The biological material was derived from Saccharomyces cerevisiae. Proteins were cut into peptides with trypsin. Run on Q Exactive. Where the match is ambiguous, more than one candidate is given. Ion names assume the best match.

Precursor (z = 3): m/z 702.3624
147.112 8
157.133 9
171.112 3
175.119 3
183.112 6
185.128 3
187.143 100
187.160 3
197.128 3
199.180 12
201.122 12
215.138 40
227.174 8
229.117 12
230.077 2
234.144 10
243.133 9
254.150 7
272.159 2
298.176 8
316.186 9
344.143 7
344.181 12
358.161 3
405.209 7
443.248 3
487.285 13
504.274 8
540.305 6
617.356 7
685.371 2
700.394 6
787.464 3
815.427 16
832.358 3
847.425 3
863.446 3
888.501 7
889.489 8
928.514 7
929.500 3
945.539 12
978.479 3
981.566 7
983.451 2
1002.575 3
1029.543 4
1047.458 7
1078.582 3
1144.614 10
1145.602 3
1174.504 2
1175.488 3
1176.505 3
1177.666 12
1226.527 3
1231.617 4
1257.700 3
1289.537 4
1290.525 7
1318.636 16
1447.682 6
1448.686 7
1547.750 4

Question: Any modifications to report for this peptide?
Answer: Yes, modified as follows: oxidation on M4 and oxidation on M5.

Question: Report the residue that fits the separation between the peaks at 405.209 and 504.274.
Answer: The interval measures 99.065 and matches valine (V), residue mass 99.068.

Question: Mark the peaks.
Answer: 147.112 is y1 +K; 234.144 is y2 +S; 405.209 is y4 +GN; 504.274 is y5 +V; 617.356 is y6 +L; 787.464 is y8 +GL; 888.501 is y9 +T; 945.539 is y10 +G; 832.358 is b7; 1047.458 is b10 +GTG; 1318.636 is b13 +IGT; 928.514 is y10-NH3; 983.451 is b10-CH4SO

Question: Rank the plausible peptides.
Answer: HTVM(ox)M(ox)SLGTGIGTGLLVGNSK (confidence 99%)

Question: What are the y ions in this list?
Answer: y1, y2, y4, y5, y6, y8, y9 and y10.